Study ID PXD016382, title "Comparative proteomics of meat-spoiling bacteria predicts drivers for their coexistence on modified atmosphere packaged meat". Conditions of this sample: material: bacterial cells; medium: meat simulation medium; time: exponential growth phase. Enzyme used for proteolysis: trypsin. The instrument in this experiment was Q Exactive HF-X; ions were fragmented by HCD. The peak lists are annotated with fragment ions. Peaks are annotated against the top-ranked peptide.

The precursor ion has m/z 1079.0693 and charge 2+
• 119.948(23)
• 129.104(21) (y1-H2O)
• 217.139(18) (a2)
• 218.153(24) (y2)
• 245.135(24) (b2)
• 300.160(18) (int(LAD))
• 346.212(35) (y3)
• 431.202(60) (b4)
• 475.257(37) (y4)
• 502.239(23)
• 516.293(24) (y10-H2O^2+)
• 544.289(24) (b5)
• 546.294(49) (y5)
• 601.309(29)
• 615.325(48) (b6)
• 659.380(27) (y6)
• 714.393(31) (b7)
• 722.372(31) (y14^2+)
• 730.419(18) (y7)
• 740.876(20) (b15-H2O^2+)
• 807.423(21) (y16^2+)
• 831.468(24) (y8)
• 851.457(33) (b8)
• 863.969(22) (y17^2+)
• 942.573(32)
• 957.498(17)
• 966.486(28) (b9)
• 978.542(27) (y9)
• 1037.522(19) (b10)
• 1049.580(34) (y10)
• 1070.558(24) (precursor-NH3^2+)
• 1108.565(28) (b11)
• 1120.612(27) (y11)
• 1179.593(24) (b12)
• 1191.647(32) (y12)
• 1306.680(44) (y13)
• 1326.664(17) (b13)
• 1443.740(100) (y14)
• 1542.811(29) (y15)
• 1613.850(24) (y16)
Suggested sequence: MLADIAVHDAAAFTALAEQAK (prob. 0.99)
Elemental formula: C95H153N25O30S
Explained intensity: 90%
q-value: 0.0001
Neutral mass: 2156.124 Da